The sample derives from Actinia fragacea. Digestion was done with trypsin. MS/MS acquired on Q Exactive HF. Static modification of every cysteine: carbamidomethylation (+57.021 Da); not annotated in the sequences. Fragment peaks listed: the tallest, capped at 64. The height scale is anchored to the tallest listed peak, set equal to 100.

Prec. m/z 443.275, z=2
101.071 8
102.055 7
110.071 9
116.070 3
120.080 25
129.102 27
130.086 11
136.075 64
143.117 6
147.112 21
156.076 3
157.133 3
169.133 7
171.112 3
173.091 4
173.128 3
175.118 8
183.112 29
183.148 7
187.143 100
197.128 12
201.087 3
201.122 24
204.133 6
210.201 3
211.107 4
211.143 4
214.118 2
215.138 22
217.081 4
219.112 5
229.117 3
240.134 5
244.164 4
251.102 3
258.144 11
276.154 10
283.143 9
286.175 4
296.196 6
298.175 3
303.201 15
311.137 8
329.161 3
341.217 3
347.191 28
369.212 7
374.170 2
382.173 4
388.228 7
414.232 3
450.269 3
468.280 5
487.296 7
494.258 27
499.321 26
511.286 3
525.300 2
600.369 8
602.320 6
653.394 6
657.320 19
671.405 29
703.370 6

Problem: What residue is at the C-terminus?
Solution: The residue is lysine (K).

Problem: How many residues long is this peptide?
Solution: 9 amino acid residues.

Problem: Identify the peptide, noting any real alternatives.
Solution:
* TLATPVVGK	99%

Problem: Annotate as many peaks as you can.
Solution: 129.10 y1-18, 130.09 y1-17, 147.11 y1, 187.14 a2, 197.13 b2-18, 204.13 y2, 215.14 b2, 286.18 b3, 296.20 int(PVV), 298.18 int(TPV), 303.20 y3, 369.21 b4-18, 499.32 y5, 600.37 y6, 653.39 y7-18, 671.41 y7

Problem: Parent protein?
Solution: Uncharacterized protein LOC116290565 (LOC116290565, A0A6P8HLJ6, Actinia tenebrosa), residues 86 to 94.

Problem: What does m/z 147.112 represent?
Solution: Ion: y1. m/z: 147.112. Corresponds to the last residue (K), charge 1+.

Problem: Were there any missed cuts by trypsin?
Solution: It has none.

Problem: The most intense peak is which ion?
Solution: At m/z 187.143: a2, corresponding to the first 2 residues (TL), charge 1+, minus CO.